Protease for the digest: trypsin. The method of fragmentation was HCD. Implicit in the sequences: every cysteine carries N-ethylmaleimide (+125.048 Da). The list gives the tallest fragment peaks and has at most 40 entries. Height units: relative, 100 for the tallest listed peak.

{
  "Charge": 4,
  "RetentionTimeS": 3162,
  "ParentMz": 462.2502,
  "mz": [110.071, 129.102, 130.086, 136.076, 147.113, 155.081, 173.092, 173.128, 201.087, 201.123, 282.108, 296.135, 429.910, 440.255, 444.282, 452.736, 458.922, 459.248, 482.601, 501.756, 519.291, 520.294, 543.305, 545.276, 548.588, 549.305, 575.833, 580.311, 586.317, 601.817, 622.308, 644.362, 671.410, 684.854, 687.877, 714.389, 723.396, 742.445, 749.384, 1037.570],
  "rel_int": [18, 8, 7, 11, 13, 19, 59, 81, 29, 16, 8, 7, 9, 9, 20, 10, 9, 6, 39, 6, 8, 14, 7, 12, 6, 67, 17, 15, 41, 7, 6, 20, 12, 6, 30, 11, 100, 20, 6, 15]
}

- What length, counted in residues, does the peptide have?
  18 residues.

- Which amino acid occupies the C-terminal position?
  That is lysine (K).

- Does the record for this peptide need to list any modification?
  None.

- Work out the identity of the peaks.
  immonium H: 110.071
y1-H2O: 129.102
y1-NH3: 130.086
y1: 147.113
a2: 173.092
internal SI-CO: 173.128
b2: 201.087
internal SI: 201.123
internal ASH: 296.135
y12 3+: 429.910
y8 2+: 440.255
y4: 444.282
y13 3+: 458.922
y14 3+: 482.601
y10 2+: 519.291
y15 3+: 520.294
y16 3+: 549.305
y11 2+: 575.833
y12 2+: 644.362
y6: 671.410
y13 2+: 687.877
y14-H2O 2+: 714.389
y14 2+: 723.396
y7: 742.445
y10: 1037.570

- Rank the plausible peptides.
  AESIASHLSAHANLPSLK
How sure: near certain
Also possible: none close

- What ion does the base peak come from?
  The peak at m/z 723.396 belongs to y14 2+, i.e. the last 14 residues (ASHLSAHANLPSLK), charge 2+.

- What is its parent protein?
  RHTO0S06e11320g1_1 (RHTO0S_06e11320g, A0A061B3I4, Rhodotorula toruloides), residues 150 to 167 (not unique: other genes encoding it, 1).